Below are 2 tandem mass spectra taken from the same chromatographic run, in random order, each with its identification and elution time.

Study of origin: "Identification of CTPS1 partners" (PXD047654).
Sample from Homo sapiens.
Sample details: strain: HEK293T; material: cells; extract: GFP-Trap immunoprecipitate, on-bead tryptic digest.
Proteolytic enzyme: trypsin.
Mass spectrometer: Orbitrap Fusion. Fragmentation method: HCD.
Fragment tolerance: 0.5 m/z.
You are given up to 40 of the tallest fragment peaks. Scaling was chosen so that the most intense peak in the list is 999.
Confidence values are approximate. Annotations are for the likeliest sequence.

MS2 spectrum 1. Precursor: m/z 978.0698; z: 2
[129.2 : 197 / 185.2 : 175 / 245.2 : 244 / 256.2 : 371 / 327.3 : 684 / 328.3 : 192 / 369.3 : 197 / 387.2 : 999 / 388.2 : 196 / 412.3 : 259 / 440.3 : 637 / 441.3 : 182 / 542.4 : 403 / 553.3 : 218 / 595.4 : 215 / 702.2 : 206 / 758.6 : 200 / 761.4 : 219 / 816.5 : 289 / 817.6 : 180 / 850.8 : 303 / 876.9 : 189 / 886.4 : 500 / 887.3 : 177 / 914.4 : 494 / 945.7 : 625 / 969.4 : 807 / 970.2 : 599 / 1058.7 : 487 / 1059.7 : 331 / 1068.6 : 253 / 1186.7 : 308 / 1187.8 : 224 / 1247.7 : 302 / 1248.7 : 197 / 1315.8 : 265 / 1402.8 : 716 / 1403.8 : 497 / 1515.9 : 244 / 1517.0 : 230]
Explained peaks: y(7) at 816.5; y(8) at 945.7; y(9) at 1058.7; y(10) at 1186.7; y(11) at 1315.8; y(12) at 1402.8; y(12)²⁺ at 702.2; y(13) at 1515.9; y(13)²⁺ at 758.6; y(15)²⁺ at 850.8; y(16)²⁺ at 886.4; b(2) at 185.2; b(3) at 256.2; b(4) at 327.3; b(5) at 440.3; b(6) at 553.3; y(1)-H2O at 129.2; a(5) at 412.3; prec-H2O²⁺ at 969.4; b(5) isotope at 441.3; y(7) isotope at 817.6; y(9) isotope at 1059.7; y(10) isotope at 1187.8; y(12) isotope at 1403.8; y(13) isotope at 1517.0
Assignment: AIAALISEKLETLRNQGK 0.99
RT (min): 57.1

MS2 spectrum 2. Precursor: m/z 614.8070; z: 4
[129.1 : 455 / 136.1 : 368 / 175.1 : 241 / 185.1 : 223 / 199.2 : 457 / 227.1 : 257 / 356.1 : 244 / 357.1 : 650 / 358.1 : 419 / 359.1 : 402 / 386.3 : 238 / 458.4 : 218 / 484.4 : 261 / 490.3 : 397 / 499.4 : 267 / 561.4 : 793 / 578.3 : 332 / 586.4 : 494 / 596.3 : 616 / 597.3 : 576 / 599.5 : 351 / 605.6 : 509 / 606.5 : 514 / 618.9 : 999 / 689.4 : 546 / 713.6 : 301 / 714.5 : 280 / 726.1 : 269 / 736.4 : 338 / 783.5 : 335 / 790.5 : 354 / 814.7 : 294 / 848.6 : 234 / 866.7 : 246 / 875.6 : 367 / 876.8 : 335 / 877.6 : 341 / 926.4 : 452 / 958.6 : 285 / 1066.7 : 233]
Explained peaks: y(1) at 175.1; y(4) at 490.3; y(5) at 561.4; y(6) at 689.4; y(7) at 790.5; b(7) at 814.7; b(9) at 958.6; b(11)²⁺ at 618.9; b(13)²⁺ at 726.1; b(13)³⁺ at 484.4; b(14)²⁺ at 783.5; imm. Y at 136.1
Assignment: KLRDFPGSGYDLTDTTQADLSR 0.99
RT (min): 49.5